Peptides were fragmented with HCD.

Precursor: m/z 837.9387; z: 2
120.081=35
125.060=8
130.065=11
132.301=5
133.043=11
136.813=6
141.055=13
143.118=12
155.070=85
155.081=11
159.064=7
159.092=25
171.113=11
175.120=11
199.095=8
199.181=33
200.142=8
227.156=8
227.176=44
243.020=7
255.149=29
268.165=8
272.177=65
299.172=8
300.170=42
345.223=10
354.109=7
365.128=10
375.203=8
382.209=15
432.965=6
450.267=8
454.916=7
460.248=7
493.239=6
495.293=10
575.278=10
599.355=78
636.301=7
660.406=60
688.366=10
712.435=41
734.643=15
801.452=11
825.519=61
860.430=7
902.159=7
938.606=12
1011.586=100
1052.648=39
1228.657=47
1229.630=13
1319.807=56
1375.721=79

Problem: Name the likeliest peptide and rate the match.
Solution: {"WLFGC[Carbamidomethyl]PLLLDDVAR": "99%"}

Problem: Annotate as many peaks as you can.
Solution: {"y9": 1011.586, "y12": 1375.721, "a2": 272.177, "y11": 1228.657, "b2": 300.170, "immonium F": 120.081, "immonium W": 159.092, "y1": 175.120, "immonium C(cam)": 133.043, "y7": 801.452, "FGC[Carbamidomethyl] internal": 365.128, "y5": 575.278, "y6": 688.366, "y3": 345.223, "y4": 460.248}

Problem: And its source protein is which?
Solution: Phosphoribosylformylglycinamidine synthase (PFAS, O15067), residues 62 to 75.

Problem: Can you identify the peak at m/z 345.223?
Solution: The signal at m/z 345.223 corresponds to y3, namely the last 3 residues (VAR), charge 1+.